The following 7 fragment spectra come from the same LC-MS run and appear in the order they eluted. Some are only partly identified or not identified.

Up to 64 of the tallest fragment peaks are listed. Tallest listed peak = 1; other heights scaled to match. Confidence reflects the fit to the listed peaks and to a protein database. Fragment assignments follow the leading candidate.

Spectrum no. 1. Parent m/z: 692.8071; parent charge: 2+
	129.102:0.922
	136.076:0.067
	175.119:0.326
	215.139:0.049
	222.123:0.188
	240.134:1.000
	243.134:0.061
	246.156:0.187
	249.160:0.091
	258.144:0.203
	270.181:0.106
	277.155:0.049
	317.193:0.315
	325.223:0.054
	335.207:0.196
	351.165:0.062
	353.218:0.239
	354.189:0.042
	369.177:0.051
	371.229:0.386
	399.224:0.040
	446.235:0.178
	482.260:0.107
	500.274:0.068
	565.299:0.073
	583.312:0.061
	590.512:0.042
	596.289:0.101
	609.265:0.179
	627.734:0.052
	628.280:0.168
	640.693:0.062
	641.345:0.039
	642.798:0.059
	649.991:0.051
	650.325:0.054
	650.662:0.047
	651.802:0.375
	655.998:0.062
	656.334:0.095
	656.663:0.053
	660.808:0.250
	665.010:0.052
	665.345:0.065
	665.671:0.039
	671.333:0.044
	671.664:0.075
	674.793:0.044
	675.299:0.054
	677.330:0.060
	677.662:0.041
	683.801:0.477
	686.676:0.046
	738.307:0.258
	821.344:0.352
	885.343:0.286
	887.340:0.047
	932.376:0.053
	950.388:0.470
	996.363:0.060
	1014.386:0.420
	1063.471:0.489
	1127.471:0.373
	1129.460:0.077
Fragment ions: 175.12 is y1 +R, 246.16 is y2 +A, 317.19 is y3 +A, 446.24 is y4 +E, 609.27 is y5 +M(diox), 738.31 is y6 +E, 885.34 is y7 +M(ox), 1014.39 is y8 +E, 1127.47 is y9 +L, 628.28 is y10^2 +K, 258.14 is b2 +EK, 371.23 is b3 +L, 500.27 is b4 +E, 821.34 is y7-64, 950.39 is y8-64, 1063.47 is y9-64, 596.29 is y10-64^2, 240.13 is b2-18, 353.22 is b3-18, 482.26 is b4-18, 583.31 is b5-64, 660.81 is precursor-64^2, 683.80 is precursor-18^2, 215.14 is LE-28 internal, 243.13 is LE internal
Best match: EKLEM(ox)EM(diox)EAAR
P(correct): 90%

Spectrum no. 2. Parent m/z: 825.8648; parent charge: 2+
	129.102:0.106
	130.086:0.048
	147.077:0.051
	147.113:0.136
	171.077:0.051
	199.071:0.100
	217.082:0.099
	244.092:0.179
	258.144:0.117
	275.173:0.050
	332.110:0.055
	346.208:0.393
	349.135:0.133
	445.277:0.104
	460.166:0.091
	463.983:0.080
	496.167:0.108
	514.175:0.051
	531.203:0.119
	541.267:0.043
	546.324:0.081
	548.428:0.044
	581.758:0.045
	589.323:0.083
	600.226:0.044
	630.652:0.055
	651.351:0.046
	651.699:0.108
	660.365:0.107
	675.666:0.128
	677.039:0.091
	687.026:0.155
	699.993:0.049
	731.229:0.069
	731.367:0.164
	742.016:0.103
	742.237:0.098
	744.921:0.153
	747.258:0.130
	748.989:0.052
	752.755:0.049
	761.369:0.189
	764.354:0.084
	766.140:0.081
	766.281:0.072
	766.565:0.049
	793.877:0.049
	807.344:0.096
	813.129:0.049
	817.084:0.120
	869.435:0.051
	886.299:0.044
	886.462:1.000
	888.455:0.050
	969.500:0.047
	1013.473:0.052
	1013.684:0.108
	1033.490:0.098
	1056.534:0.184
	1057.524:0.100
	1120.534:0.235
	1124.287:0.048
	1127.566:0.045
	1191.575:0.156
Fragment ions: 147.11 is y1 +K, 275.17 is y2 +Q, 346.21 is y3 +A, 445.28 is y4 +V, 546.32 is y5 +T, 660.37 is y6 +N, 886.46 is y8 +PE, 1033.49 is y9 +M(ox), 1120.53 is y10 +S, 1191.58 is y11 +A, 217.08 is b2 +N(deam)T, 332.11 is b3 +D, 460.17 is b4 +Q, 531.20 is b5 +A, 129.10 is y1-18, 130.09 is y1-17, 258.14 is y2-17, 869.44 is y8-17, 969.50 is y9-64, 1056.53 is y10-64, 1127.57 is y11-64, 199.07 is b2-18, 514.18 is b5-17, 600.23 is b6-18, 747.26 is b7-18, 244.09 is DQ internal
Best match: N(deam)TDQASM(ox)PENTVAQK
P(correct): 98%

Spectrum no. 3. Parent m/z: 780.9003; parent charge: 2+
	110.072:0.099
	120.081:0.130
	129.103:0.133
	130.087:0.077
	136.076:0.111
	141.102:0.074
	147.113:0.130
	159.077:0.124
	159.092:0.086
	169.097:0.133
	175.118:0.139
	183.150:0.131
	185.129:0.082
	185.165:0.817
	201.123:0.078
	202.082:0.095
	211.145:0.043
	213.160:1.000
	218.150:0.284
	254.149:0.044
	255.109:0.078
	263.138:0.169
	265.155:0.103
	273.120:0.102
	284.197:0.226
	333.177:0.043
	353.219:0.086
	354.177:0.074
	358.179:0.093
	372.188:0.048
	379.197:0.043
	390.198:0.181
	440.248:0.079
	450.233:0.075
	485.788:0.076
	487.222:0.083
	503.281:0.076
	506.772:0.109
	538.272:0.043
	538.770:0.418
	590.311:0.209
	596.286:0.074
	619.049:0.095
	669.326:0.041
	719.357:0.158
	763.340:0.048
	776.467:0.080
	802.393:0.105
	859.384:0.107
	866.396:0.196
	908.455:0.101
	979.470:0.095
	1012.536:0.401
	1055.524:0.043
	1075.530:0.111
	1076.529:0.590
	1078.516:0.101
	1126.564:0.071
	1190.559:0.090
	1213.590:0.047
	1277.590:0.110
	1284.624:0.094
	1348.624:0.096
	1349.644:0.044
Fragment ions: 147.11 is y1 +K, 218.15 is y2 +A, 333.18 is y3 +N(deam), 390.20 is y4 +G, 503.28 is y5 +I, 590.31 is y6 +S, 719.36 is y7 +E, 866.40 is y8 +M(ox), 979.47 is y9 +I, 1076.53 is y10 +P, 538.77 is y10^2, 1190.56 is y11 +N, 1277.59 is y12 +S, 1348.62 is y13 +A, 213.16 is b2 +VL, 284.20 is b3 +A, 129.10 is y1-18, 130.09 is y1-17, 201.12 is y2-17, 372.19 is y4-18, 802.39 is y8-64, 1012.54 is y10-64, 506.77 is y10-64^2, 353.22 is b4-18, 185.17 is a2, 159.08 is AS internal, 183.15 is PI-28 internal, 185.13 is LA internal, 202.08 is SN internal, 211.15 is PI internal, 255.11 is ASN-18 internal, 273.12 is ASN internal, 358.18 is PIM(ox) internal, 487.22 is PIM(ox)E internal
Best match: VLASNPIM(ox)ESIGN(deam)AK
P(correct): 99%

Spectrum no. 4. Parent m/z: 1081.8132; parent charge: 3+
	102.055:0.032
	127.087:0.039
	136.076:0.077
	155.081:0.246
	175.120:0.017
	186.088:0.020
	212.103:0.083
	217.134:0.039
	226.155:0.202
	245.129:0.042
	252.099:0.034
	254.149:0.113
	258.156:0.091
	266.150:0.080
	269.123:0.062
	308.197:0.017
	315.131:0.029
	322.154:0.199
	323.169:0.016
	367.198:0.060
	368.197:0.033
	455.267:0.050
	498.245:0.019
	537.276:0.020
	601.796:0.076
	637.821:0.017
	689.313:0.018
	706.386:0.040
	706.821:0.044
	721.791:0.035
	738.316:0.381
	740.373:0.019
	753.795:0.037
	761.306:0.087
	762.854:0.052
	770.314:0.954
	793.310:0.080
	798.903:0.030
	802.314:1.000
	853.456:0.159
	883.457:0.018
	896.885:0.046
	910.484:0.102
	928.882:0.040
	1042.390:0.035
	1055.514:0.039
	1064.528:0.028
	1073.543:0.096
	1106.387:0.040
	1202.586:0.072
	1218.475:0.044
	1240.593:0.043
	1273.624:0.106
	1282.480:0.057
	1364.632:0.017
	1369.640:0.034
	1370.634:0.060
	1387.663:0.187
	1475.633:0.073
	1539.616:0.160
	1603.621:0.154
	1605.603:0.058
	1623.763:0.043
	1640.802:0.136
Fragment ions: 175.12 is y1 +R, 322.15 is y2 +M(ox), 1106.39 is y10, 753.80 is y14^2, 1603.62 is y15 +P, 802.31 is y15^2, 928.88 is y18^2 +PGV, 245.13 is b2 +FP, 455.27 is b4 +PL, 740.37 is b9, 853.46 is b10 +I, 910.48 is b11 +G, 1073.54 is b12 +Y, 1202.59 is b13 +E, 1273.62 is b14 +A, 1387.66 is b15 +N, 1640.80 is b18 +PGV, 258.16 is y2-64, 1042.39 is y10-64, 721.79 is y14-64^2, 1539.62 is y15-64, 770.31 is y15-64^2, 793.31 is y15-18^2, 896.89 is y18-64^2, 1369.64 is b15-18, 1370.63 is b15-17, 1623.76 is b18-17, 217.13 is a2, 127.09 is PG-28 internal, 155.08 is PG internal, 186.09 is AN internal, 212.10 is NP internal, 254.15 is PGV internal, 266.15 is PPA internal, 269.12 is NPG internal, 308.20 is PPL internal, 315.13 is EAN internal, 367.20 is PPAT internal, 102.06 is imm E, 136.08 is imm Y
Best match: FPPLGGGGGIGYEANPGVPPATMSGSMM(diox)GSDM(ox)R
P(correct): 15%
Close rivals: FPPLGGGGGIGYEANPGVPPATMSGSM(diox)MGSDM(ox)R (15%); something else (70%)
Same sequence; the site is what is uncertain.

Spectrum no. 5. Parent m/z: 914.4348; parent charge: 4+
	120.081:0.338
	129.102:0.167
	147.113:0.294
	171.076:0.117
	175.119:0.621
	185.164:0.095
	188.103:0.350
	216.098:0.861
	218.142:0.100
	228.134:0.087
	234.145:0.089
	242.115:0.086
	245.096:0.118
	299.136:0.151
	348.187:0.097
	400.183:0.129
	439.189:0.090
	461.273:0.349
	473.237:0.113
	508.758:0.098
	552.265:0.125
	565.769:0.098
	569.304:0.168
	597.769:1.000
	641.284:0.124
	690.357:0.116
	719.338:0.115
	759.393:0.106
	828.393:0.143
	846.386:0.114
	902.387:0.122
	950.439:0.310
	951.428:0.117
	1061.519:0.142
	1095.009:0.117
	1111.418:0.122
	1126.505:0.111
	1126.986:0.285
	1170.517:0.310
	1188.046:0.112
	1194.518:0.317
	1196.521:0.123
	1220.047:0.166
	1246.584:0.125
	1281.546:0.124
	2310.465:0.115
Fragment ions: 147.11 is y1 +K, 234.15 is y2 +S, 348.19 is y3 +N, 461.27 is y4 +L, 950.44 is y9, 1194.52 is y11 +PM(ox), 597.77 is y11^2, 1281.55 is y12 +S, 641.28 is y12^2, 1126.51 is y22^2, 216.10 is b2 +NT, 846.39 is b10, 129.10 is y1-18, 565.77 is y11-64^2, 299.14 is b3-18, 400.18 is b4-18, 828.39 is b10-18, 1061.52 is b24-17^2, 188.10 is a2, 228.13 is LN internal, 242.12 is SGP internal, 245.10 is PM(ox) internal, 120.08 is imm F
Best match: NTTTGASAAAVASLVSGPLSHSASFSSPM(ox)GSTEDLNSK via the M+1 peak
P(correct): 90%

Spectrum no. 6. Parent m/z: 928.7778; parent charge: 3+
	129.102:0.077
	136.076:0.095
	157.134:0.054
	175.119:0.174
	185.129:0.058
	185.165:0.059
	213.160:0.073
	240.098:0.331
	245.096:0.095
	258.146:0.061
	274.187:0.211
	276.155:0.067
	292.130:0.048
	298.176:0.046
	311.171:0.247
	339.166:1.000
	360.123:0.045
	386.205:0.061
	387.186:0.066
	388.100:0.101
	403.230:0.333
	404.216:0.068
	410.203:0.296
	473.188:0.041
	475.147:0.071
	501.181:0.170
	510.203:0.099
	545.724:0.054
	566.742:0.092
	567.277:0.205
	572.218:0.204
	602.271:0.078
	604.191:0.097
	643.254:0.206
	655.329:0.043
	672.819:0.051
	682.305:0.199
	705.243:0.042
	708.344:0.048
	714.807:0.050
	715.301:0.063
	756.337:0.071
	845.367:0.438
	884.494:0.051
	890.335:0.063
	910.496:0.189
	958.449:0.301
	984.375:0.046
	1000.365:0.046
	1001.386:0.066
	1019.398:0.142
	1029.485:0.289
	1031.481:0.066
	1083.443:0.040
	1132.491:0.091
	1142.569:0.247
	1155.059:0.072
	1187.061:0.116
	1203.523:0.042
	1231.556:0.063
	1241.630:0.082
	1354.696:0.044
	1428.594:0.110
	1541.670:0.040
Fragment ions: 276.16 is y2 +EK, 404.22 is y3 +Q, 567.28 is y4 +Y, 682.31 is y5 +D, 845.37 is y6 +Y, 958.45 is y7 +L, 1029.49 is y8 +A, 1142.57 is y9 +L, 1241.63 is y10 +V, 129.10 is y1-18, 258.15 is y2-18, 386.21 is y3-18, 387.19 is y3-17, 240.10 is b2-18, 339.17 is b3-18, 410.20 is b4-18, 157.13 is LA-28 internal, 185.13 is LA internal, 185.17 is LV-28 internal, 213.16 is LV internal, 292.13 is YQ internal, 136.08 is imm Y
Best match: Q(deam)QVAPMDDETGKELVLALYDYQEK
P(correct): 80%
Close rivals: something else (20%)

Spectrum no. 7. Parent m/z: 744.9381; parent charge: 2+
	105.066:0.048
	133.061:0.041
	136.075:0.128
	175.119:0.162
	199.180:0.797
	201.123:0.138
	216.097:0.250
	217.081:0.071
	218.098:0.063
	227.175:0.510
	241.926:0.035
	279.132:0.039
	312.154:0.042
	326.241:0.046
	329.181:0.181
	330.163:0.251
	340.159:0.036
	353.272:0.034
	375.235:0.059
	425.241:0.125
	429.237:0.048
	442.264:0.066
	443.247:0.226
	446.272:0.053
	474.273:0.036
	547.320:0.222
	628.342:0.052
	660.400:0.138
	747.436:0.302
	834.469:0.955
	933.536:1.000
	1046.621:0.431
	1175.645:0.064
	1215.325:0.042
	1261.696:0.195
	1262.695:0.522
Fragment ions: 175.12 is y1 +R, 375.24 is y3 +SL, 446.27 is y4 +A, 547.32 is y5 +T, 660.40 is y6 +I, 747.44 is y7 +S, 834.47 is y8 +S, 933.54 is y9 +V, 1046.62 is y10 +I, 1262.70 is y12 +SQ(deam), 227.18 is b2 +LI, 443.25 is b4 +SQ(deam), 425.24 is b4-18, 199.18 is a2, 201.12 is IS internal, 217.08 is SQ(deam) internal, 312.15 is ISQ(deam)-18 internal, 330.16 is ISQ(deam) internal, 429.24 is SQ(deam)IV internal
Best match: LISQ(deam)IVSSITASLR
P(correct): 98%

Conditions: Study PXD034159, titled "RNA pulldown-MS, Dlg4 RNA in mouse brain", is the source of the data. The sample analysed here came from Mus musculus. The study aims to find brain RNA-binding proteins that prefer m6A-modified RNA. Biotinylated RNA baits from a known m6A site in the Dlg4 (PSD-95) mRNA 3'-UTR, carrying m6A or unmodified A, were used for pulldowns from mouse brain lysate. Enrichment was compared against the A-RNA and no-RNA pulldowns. Sample conditions: material: brain lysate; extract: RNA pulldown eluate (biotin elution). The protease here was trypsin. The instrument used was Q Exactive HF.